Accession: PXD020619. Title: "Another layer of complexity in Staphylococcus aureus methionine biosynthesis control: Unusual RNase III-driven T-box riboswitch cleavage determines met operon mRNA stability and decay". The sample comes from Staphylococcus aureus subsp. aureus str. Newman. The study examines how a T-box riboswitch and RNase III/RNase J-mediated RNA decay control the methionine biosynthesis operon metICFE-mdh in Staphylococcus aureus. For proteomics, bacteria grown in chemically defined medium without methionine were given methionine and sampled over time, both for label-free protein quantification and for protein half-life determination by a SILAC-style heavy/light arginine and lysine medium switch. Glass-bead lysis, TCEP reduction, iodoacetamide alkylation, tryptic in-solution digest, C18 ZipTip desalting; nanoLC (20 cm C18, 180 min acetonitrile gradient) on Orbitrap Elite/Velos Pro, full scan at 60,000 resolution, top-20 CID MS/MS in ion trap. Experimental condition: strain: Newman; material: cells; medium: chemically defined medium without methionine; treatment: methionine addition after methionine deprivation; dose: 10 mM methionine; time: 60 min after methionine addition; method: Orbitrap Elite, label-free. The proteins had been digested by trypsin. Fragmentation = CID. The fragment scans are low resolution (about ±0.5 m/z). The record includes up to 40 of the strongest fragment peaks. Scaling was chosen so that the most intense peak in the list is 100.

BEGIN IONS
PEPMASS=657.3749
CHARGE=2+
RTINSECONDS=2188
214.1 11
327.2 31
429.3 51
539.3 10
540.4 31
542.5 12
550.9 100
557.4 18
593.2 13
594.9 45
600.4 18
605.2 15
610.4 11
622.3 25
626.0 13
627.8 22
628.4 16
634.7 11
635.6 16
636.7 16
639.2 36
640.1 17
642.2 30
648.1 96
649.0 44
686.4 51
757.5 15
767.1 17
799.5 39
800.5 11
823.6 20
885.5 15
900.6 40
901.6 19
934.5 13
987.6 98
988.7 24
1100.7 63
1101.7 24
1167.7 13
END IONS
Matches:
1. NVLSTLEQPK[+57.0215]K | 70%
Observed mass: 1312.735 Da
Ion assignments: y9^2 at 550.9, y8 at 987.6, parent-H2O^2 at 648.1, y9 at 1100.7, y3 at 429.3, y5 at 686.4, y7 at 900.6, y6 at 799.5, b3 at 327.2, y9 isotope at 1101.7, y8 isotope at 988.7, y7 isotope at 901.6, y10^2 or a6 at 600.4, y4 at 557.4, b6 at 628.4, b8 at 885.5, b7 at 757.5, b10 at 1167.7, b2 at 214.1, y6 isotope at 800.5, b6-H2O at 610.4, y4-H2O at 539.3